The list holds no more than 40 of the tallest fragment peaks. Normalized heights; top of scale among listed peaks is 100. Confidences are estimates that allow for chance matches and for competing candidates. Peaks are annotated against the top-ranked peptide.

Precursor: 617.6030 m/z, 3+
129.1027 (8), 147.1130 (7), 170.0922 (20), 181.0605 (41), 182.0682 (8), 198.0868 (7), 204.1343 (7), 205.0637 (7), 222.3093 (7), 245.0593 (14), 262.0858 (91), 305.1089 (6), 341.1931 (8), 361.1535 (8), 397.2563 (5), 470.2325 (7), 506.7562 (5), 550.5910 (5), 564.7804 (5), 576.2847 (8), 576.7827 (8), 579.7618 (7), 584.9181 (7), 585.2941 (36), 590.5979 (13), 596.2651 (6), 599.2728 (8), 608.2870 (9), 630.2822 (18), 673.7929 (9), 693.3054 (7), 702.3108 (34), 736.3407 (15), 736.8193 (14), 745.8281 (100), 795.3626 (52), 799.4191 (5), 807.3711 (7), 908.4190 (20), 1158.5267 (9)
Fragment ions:
147.1130: y1+ +K
204.1343: y2+ +G
341.1931: y3+ +H
470.2325: y4+ +E
599.2728: y5+ +E
736.3407: y6+ +H
807.3711: y7+ +A
908.4190: y8+ +T
1158.5267: y10+ +SY
579.7618: y10++
630.2822: y11++ +T
673.7929: y12++ +S
702.3108: y13++ +G
745.8281: y14++ +S
795.3626: y15++ +V
262.0858: b2+ +NM[Oxidation]
361.1535: b3+ +V
129.1027: y1-H2O+
693.3054: y13-H2O++
736.8193: y14-H2O++
198.0868: b2-CH4SO+
245.0593: b2-NH3+
Top hit: NM[Oxidation]VSGSTSYTAHEEHGK
Confidence: 0.99
Could also be: -
Molecular formula: C75H115N23O30S
Mass error: -1.6 ppm
Intensity explained: 69%
Backbone bonds with an ion: 14 of 16
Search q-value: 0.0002
Protein: Apolipophorin (PSYICH_LOCUS3168, A0A9P0CET2)
Taxon: Psylliodes chrysocephalus
Neutral mass: 1849.787 Da
Order not fixed by the main ion series: N1-M2, S8-Y9

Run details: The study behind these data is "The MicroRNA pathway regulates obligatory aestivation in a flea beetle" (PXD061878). Sampled organism(s): Psylliodes chrysocephalus. Recorded for this sample: material: whole body, adult females (pool of 4). The digestion used trypsin. The fragmentation method was HCD, and the measurements were made on Q Exactive.